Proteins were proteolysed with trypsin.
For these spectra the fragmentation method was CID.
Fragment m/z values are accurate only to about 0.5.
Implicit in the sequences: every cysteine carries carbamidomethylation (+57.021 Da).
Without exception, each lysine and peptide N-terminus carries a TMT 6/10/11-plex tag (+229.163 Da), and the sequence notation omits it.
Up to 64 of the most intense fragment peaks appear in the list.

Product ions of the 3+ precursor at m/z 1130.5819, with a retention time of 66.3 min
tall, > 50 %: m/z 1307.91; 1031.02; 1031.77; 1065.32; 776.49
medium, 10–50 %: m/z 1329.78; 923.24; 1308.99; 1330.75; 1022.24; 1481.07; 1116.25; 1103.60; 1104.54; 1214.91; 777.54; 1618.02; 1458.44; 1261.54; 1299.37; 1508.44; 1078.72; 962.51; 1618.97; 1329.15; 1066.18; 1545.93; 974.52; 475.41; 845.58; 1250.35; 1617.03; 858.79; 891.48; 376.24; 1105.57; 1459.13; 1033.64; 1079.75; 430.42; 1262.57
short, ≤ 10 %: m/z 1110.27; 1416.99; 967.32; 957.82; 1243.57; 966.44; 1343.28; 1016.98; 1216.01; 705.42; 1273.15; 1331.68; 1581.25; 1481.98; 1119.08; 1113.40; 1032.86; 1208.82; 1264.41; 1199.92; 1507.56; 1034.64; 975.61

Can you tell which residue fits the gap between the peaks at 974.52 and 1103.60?
Subtraction gives 129.08, which matches the residue mass of glutamate (E) (129.04).

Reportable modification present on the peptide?
Negative.

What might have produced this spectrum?
AEGAGTEEEGTPKESEPQAAADATEVK
Assignment confidence: high

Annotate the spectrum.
{"y1": 376.24, "y2": 475.41, "y4": 705.42, "y5": 776.49, "y5 isotope": 777.54, "b13++": 858.79, "y6": 891.48, "b14++": 923.24, "y7": 962.51, "b15++": 966.44, "b8": 974.52, "b8 isotope": 975.61, "y15++": 1016.98, "b16++": 1031.02, "y8": 1033.64, "y8 isotope": 1034.64, "y16++": 1065.32, "b9": 1103.60, "y9": 1104.54, "y9 isotope": 1105.57, "y19++": 1208.82, "b20++": 1214.91, "b11-H2O": 1243.57, "b21++": 1250.35, "b11": 1261.54, "b11 isotope": 1262.57, "y20-H2O++": 1264.41, "y20++": 1273.15, "b22++": 1307.91, "y11": 1329.78, "y11 isotope": 1330.75, "b23++": 1343.28, "y23++": 1416.99, "b25++": 1458.44, "y25++": 1481.07, "b26++": 1507.56}

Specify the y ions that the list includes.
y1, y2, y4, y5, y6, y7, y8, y9, y11, y15, y16, y19, y20, y23 and y25.

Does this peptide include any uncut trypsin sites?
n = 1; after K13.